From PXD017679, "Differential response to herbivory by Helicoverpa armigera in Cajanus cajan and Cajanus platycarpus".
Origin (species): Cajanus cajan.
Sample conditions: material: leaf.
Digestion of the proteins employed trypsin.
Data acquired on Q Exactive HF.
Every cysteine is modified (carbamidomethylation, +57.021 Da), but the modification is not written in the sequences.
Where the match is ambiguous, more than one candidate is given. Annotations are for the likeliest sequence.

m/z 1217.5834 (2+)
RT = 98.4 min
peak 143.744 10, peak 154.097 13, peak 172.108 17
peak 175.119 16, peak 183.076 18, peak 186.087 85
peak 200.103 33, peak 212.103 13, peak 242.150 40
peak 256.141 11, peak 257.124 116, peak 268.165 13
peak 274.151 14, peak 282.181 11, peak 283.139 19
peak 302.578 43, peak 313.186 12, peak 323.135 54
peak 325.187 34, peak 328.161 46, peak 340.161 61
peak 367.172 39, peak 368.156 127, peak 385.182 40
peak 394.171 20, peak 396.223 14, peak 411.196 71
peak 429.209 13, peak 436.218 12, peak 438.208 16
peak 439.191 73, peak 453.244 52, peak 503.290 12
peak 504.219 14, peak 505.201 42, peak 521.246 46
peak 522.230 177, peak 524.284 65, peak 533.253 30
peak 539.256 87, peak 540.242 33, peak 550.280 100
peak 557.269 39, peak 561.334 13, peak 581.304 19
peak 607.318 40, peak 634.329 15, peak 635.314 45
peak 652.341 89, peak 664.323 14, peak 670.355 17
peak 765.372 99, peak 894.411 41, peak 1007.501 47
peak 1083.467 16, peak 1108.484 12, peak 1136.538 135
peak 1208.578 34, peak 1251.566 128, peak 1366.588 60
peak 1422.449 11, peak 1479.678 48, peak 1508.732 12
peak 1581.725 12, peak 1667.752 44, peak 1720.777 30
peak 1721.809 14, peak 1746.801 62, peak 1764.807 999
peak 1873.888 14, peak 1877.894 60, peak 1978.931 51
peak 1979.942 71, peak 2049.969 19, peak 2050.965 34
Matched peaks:
175.119,y1 +R
550.280,y4 +PFM
664.323,y5 +N
765.372,y6 +T
894.411,y7 +E
1007.501,y8 +L
1136.538,y9 +E
1251.566,y10 +D
1366.588,y11 +D
1479.678,y12 +I
1667.752,y14 +ST
1764.807,y15 +P
1877.894,y16 +I
1978.931,y17 +T
2049.969,y18 +A
200.103,b2 +QA
257.124,b3 +G
385.182,b4 +Q
557.269,b6 +AT
670.355,b7 +I
533.253,y4-NH3
1746.801,y15-H2O
183.076,b2-NH3
367.172,b4-H2O
368.156,b4-NH3
438.208,b5-H2O
439.191,b5-NH3
539.256,b6-H2O
540.242,b6-NH3
652.341,b7-H2O
172.108,a2
1208.578,parent-H2O++
186.087,internal GQ
212.103,internal NP
328.161,internal AGQA
1979.942,y17 M+1
2050.965,y18 M+1
Hits:
1. QAGQATIPSTIDDELETNPFMR: 99%
Formula: C103H164N28O38S
Calculated mass: 2433.1482 Da
Mass error: +1.7 ppm
Matched intensity: 73%
Backbone bonds with an ion: 17 of 21
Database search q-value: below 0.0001
From protein: hydroxyacylglutathione hydrolase (KK1_005352, A0A151U099)
Residues: 168-189
Species: Cajanus cajan
Precursor neutral mass: 2433.152 Da